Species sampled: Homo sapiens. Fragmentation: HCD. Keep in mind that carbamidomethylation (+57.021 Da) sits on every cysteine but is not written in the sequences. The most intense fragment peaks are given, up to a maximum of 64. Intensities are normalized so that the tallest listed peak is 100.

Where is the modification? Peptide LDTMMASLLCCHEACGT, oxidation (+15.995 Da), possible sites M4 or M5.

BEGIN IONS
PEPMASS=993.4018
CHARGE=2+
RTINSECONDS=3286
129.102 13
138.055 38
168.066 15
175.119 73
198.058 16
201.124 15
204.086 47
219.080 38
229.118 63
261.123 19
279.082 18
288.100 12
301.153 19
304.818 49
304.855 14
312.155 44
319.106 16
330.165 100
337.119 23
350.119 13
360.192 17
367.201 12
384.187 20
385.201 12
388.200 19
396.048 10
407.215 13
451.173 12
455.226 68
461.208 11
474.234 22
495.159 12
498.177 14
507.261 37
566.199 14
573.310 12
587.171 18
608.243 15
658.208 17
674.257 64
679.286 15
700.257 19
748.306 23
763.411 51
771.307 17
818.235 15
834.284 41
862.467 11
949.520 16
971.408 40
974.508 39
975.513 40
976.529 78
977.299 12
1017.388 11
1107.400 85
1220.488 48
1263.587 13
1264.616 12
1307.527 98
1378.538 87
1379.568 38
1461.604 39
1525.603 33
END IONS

The fragment evidence, b4 at 461.208 and y13 at 1525.603, agrees with M5 but not with M4. The modification sits at M5, so the peptide is LDTMM[Oxidation]ASLLCCHEACGT.

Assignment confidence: confident
Matched peaks:
337.119: y3
674.257: y6
834.284: y7
1107.400: y9
1220.488: y10
1307.527: y11
1378.538: y12
1525.603: y13
229.118: b2
330.165: b3
461.208: b4
608.243: b5
679.286: b6
319.106: y3-18
1461.604: y13-64
312.155: b3-18
748.306: b7-18
201.124: a2
219.080: int M[Oxidation]A
279.082: int MM[Oxidation]
350.119: int MM[Oxidation]A
495.159: int DTMM[Oxidation]
498.177: int CHEA
587.171: int CCHE